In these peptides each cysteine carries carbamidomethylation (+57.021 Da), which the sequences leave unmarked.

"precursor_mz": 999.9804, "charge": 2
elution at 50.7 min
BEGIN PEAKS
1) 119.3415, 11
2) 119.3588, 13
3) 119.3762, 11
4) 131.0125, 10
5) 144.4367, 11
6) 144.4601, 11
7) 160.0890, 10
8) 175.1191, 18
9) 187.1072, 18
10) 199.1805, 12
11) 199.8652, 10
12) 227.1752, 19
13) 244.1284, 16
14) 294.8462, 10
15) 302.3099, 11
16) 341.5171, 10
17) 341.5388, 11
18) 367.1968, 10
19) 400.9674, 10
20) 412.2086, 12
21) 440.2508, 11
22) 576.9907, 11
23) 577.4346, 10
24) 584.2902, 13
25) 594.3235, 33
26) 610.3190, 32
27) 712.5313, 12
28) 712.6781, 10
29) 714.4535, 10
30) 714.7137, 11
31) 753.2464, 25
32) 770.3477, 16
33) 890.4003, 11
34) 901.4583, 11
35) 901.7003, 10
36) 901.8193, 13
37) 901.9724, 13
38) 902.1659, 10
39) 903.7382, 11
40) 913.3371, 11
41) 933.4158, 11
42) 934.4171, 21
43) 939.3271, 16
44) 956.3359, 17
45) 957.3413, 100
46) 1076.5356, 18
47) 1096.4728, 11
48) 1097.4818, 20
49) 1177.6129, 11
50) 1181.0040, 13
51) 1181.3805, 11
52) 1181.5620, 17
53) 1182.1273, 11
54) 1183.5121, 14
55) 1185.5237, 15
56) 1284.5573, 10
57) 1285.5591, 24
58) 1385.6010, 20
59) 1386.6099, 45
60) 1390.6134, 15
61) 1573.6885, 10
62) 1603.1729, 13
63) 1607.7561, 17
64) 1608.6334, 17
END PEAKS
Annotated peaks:
m/z 1385.60: y(13)
m/z 227.18: b(2)
m/z 175.12: y(1)
m/z 770.35: y(8)
m/z 1183.51: y(11)
m/z 584.29: y(6)
m/z 199.18: a(2)
m/z 933.42: y(9)
m/z 1096.47: y(10)
m/z 1284.56: y(12)
Sequences that fit:
#1 ILNSSVTTSYYGETGGGHR - 99%
Precursor error: +1.0 ppm
Explained intensity: 14%
Bond coverage: 9 of 18
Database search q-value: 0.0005
Precursor neutral mass: 1997.946 Da
Order not fixed by the main ion series: N3-V6, G12-E13, T14-H18

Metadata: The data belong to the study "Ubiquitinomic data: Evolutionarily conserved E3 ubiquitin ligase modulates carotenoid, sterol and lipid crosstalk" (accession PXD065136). Origin (species): Phaffia rhodozyma. Conditions of this sample: strain: CBS 6938; material: cells; time: 12 h culture; extract: K-ε-GG ubiquitin remnant peptide enrichment. The digestion used trypsin. Recorded with HCD fragmentation (instrument: Q Exactive HF-X).